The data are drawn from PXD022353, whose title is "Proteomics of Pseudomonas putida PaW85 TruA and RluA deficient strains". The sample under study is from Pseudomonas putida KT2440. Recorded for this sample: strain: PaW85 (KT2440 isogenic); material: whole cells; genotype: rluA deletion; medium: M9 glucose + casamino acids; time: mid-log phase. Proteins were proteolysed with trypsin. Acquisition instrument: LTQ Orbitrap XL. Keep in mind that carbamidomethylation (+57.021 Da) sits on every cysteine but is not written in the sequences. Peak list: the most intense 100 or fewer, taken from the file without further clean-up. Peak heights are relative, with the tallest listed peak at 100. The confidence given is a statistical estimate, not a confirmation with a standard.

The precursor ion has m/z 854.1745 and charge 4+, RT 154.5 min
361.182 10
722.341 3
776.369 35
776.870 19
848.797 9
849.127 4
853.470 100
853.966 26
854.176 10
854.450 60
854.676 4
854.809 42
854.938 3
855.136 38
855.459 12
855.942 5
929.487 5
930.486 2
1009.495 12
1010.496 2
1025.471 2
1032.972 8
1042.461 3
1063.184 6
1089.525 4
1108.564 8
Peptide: KVLESAVANAEHNEGADVDDLKVSTVFVN(+0.98)EGR
Reliability: 0.60
Also possible: none
Observed mass: 3412.669 Da
Peak identities: y3 = 361.182, y6 = 722.341, prec^4+ = 854.176, y9 = 1009.495, y9 isotope = 1010.496, b20^2+ = 1032.972, b21^2+ = 1089.525, y10 = 1108.564